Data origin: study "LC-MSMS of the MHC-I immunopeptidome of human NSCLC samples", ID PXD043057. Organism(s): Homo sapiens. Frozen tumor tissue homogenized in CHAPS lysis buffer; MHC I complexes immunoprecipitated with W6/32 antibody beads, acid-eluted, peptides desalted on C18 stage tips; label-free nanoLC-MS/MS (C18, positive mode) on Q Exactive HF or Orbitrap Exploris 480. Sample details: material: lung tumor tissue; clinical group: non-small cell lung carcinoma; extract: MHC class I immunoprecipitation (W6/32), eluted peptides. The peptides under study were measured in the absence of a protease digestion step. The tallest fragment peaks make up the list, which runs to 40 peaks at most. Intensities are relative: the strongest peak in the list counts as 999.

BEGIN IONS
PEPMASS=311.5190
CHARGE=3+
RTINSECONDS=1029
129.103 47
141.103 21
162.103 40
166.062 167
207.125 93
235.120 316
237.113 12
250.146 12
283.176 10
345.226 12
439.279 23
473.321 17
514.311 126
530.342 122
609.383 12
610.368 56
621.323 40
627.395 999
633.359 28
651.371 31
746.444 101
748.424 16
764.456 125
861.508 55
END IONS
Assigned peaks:
| m/z | ion |
|---|---|
| 141.10 | a2 |
| 207.13 | int PH-CO |
| 235.12 | int PH |
| 283.18 | int PGK |
| 345.23 | y3 |
| 439.28 | int PGKR |
| 473.32 | y4 |
| 530.34 | y5 |
| 610.37 | y6-NH3 |
| 627.40 | y6 |
| 764.46 | y7 |
| 861.51 | y8 |
ID: APHPGKRGL
Confidence in the match: 0.99
Modified residues: none | Chemical formula: C41H69N15O10 | Monoisotopic mass: 931.5352 Da | Mass error: -0.0 ppm | Backbone bonds with an ion: 6 of 8 | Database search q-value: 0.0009 | Residues whose order the peaks leave open: R7-L9